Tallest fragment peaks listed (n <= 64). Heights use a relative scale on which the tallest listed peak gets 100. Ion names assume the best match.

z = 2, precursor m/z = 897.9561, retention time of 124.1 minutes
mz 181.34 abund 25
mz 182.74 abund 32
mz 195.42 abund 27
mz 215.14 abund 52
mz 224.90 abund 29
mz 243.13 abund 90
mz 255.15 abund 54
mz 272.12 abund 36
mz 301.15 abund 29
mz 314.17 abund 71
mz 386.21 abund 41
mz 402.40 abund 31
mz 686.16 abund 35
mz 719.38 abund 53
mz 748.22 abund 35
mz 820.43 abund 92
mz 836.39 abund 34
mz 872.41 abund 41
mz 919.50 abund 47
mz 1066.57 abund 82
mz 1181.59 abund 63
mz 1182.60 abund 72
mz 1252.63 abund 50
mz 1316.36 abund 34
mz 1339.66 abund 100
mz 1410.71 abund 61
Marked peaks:
- 386.21: y3
- 719.38: y6
- 820.43: y7
- 919.50: y8
- 1066.57: y9
- 1181.59: y10
- 1252.63: y11
- 1339.66: y12
- 1410.71: y13
- 243.13: b2
- 314.17: b3
- 255.15: y2-NH3
- 215.14: a2
- 272.12: int(EAA)
- 301.15: int(AAAS)
- 1182.60: y10 iso1
Sequence: IEAAASADFVTAVYNPR (confidence 99%)
PTMs: none; Calculated monoisotopic mass: 1793.8948 Da; Mass error: +1.6 ppm; Intensity explained: 75%; Protein match: Precorrin-3B C17-methyltransferase/precorrin-8X methylmutase (cbiCH, Q8KFE0); Protein positions: 162-178; Organism: Chlorobaculum tepidum; Observed mass: 1793.898 Da

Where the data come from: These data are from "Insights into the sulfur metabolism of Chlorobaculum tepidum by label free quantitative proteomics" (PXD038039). Taxon: Chlorobaculum tepidum TLS. Digest: trypsin. MS/MS fragmentation: HCD.